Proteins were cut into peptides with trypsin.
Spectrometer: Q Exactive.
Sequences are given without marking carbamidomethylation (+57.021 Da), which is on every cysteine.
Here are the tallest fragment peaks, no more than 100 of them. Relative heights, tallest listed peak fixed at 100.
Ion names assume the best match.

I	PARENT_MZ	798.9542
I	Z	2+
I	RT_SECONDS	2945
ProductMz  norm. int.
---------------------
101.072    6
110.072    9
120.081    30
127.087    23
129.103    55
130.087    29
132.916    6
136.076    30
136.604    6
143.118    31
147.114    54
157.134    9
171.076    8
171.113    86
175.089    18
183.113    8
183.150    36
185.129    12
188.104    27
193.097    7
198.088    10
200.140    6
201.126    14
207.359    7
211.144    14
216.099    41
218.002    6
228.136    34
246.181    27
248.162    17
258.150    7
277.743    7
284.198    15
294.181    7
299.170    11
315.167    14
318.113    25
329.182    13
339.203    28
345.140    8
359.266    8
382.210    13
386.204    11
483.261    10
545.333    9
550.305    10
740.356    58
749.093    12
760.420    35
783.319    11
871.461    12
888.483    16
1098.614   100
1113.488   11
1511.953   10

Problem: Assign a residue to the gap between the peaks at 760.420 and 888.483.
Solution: The peaks are 128.063 apart, matching glutamine (Q) with residue mass 128.059.

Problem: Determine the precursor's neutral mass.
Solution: Computed: 1595.894 Da. Method: (m/z − 1.00728) × 2.

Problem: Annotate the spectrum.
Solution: y1 +K 147.114, y2 +V 246.181, y3 +I 359.266, y5 +AD 545.333, y8 +GSA 760.420, y9 +Q 888.483, y11 +PI 1098.614, b2 +VA 171.113, b3 +I 284.198, y1-H2O 129.103, y1-NH3 130.087, y9-NH3 871.461, a2 143.118, internal-GSA-H2O 198.088, internal-GSA 216.099, internal-AIN 299.170, internal-INT 329.182, internal-PIQ 339.203, internal-SAAD 345.140, internal-IQGS 386.204, Imm-Q 101.072

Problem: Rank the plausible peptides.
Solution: VAINTPIQGSAADIVK, 0.99

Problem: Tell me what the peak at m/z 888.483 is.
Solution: The peak at m/z 888.483 is the ion y9, which here means the last 9 residues (QGSAADIVK), charge 1+.

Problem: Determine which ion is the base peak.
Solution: What appears at m/z 1098.614 is y11, namely the last 11 residues (PIQGSAADIVK), charge 1+.